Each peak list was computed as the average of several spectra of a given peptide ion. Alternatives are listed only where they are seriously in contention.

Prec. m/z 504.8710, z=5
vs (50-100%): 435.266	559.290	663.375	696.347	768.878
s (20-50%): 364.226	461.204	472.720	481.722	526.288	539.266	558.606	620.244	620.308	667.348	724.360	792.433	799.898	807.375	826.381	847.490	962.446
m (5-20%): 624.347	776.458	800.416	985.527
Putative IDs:
- LHIALDLAHGLQYIHEHTWPR (confidence 0.90)
Modifications: none
Order not shown by the fragments: L1-I3, L5-D6, G10-I14, H15-E16, T18-R21
Fragment assignments: 364.226 [b3], 435.266 [b4], 472.720 [y7-H2O^2], 481.722 [y7^2], 558.606 [y13^3], 559.290 [y4], 663.375 [b6], 696.347 [y5], 768.878 [y12^2], 776.458 [b7], 807.375 [y6-H2O], 847.490 [b8], 962.446 [y7]

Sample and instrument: The sample is from Zea mays. The spectra were recorded with CID fragmentation.